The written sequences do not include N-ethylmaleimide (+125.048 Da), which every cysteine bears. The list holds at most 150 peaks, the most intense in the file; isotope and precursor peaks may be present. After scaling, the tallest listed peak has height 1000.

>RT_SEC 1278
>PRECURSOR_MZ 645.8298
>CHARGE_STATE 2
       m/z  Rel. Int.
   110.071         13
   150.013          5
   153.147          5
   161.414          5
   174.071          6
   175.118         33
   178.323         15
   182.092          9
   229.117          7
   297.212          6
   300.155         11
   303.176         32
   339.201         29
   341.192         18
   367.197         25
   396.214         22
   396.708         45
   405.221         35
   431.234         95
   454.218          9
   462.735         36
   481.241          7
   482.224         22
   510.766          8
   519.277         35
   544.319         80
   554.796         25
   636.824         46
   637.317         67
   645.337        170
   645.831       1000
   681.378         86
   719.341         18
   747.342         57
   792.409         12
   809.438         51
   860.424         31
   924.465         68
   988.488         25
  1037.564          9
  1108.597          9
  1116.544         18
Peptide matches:
#1 (-17.03)-QAALDQHIQQR | 99%
PTMs: cyclisation to pyroglutamate on the N-terminus | Chemical formula: C54H87N19O18 | Monoisotopic mass: 1289.6476 Da | Precursor mass error: -2.0 ppm | Cleavages seen: 9 of 10 | Neutral mass: 1289.645 Da | Residues whose order the peaks leave open: Q1-A2
Peak annotations: 110.071 = imm(H), 175.118 = y1, 229.117 = LD internal, 300.155 = ALD internal, 303.176 = y2, 339.201 = a4, 341.192 = y5 2+, 367.197 = b4, 396.708 = y6-NH3 2+, 405.221 = y6 2+, 431.234 = y3, 454.218 = y7-NH3 2+, 462.735 = y7 2+, 482.224 = b5, 510.766 = y8-NH3 2+, 519.277 = y8 2+, 544.319 = y4, 554.796 = y9 2+, 636.824 = p-H2O 2+, 637.317 = p-NH3 2+, 645.831 = p 2+, 681.378 = y5, 719.341 = a7, 747.342 = b7, 792.409 = y6-NH3, 809.438 = y6, 860.424 = b8, 924.465 = y7, 988.488 = b9, 1116.544 = b10

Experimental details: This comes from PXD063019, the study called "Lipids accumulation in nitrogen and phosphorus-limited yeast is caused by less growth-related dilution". The study covers Yarrowia lipolytica and Rhodotorula toruloides. The digesting enzyme was trypsin. For these spectra the fragmentation method was HCD.